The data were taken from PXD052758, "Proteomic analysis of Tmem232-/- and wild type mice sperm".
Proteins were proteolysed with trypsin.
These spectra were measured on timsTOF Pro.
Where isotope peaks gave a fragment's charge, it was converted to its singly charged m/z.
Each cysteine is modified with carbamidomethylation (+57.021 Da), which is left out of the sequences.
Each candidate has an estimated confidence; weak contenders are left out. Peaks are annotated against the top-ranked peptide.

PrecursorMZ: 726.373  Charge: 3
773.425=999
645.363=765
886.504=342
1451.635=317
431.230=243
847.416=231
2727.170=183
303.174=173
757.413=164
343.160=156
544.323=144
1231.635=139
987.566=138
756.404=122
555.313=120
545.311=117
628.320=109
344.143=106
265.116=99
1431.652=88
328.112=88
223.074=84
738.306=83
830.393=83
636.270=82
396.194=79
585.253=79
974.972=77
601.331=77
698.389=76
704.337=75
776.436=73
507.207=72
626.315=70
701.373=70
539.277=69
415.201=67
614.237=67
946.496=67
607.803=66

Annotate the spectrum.
mz,ion
773.425,y6
645.363,y5
886.504,y7
431.230,y3
847.416,b7
303.174,y2
343.160,internal VNE
544.323,y4
1231.635,y10
987.566,y8
756.404,y6-17
555.313,b5
344.143,internal EVD
830.393,b7-17
507.207,internal YEVD
946.496,b8
607.803,y10-17^2

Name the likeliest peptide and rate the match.
LVNEVYEVDETIQTLQQR (confidence 99%)

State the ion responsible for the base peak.
The identity of the m/z 773.425 peak is y6: the last 6 residues (QTLQQR), charge 1+.

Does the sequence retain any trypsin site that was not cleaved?
None present.

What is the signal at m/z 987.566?
The peak at m/z 987.566 is the ion y8, which here means the last 8 residues (TIQTLQQR), charge 1+.